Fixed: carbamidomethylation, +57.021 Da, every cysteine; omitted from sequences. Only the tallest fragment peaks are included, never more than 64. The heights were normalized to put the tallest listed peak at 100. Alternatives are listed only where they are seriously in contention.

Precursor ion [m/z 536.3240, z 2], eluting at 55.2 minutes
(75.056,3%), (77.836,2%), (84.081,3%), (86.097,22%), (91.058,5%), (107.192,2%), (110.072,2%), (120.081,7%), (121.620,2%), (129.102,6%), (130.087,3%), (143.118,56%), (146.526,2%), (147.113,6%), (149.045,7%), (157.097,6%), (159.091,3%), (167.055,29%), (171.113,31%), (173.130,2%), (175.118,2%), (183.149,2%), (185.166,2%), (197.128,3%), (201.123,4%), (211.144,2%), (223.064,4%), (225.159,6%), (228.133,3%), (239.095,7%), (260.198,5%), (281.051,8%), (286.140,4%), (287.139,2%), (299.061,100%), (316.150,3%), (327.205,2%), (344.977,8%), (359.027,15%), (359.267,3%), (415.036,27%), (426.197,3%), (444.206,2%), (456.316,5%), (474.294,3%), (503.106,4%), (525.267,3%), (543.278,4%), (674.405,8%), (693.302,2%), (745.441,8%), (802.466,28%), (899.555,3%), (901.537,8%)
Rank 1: GIVGASLDVIK (prob. 99%)
PTMs: none; Calculated mass: 1070.6336 Da; Error: -0.1 ppm; Intensity explained: 40%; Cleavages seen: 8 of 10; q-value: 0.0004; Protein: Large ribosomal subunit protein eL24-related N-terminal domain-containing protein (ASPBRDRAFT_56740, A0A1L9UEA9); Location: 461-471; Neutral mass: 1070.633 Da; Stretches of unproven order: G1-I2, S6-L7
Identified fragments:
(75.056,3%) <?>, (77.836,2%) <?>, (84.081,3%) <K-NH3 immonium>, (86.097,22%) <L/I immonium>, (91.058,5%) <?>, (107.192,2%) <?>, (110.072,2%) <?>, (120.081,7%) <?>, (121.620,2%) <?>, (129.102,6%) <y1-H2O>, (130.087,3%) <y1-NH3>, (143.118,56%) <a2>, (146.526,2%) <?>, (147.113,6%) <y1>, (149.045,7%) <?>, (157.097,6%) <?>, (159.091,3%) <?>, (167.055,29%) <?>, (171.113,31%) <b2>, (173.130,2%) <?>, (175.118,2%) <?>, (183.149,2%) <?>, (185.166,2%) <?>, (197.128,3%) <?>, (201.123,4%) <?>, (211.144,2%) <?>, (223.064,4%) <?>, (225.159,6%) <?>, (228.133,3%) <internal VGA>, (239.095,7%) <?>, (260.198,5%) <y2>, (281.051,8%) <?>, (286.140,4%) <?>, (287.139,2%) <?>, (299.061,100%) <?>, (316.150,3%) <internal SLD>, (327.205,2%) <b4>, (344.977,8%) <?>, (359.027,15%) <?>, (359.267,3%) <y3>, (415.036,27%) <?>, (426.197,3%) <?>, (444.206,2%) <?>, (456.316,5%) <?>, (474.294,3%) <y4>, (503.106,4%) <?>, (525.267,3%) <?>, (543.278,4%) <?>, (674.405,8%) <y6>, (693.302,2%) <?>, (745.441,8%) <y7>, (802.466,28%) <y8>, (899.555,3%) <?>, (901.537,8%) <y9>

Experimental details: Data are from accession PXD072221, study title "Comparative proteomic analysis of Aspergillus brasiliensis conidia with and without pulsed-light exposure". The biological source of the sample is Aspergillus brasiliensis CBS 101740. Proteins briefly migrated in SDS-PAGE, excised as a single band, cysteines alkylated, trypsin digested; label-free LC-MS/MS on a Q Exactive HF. Sample details: strain: CBS 101740; material: conidia; treatment: pulsed light; dose: 1.24 J/cm2. Protease used: trypsin. Tandem mass spectra were obtained on Q Exactive HF.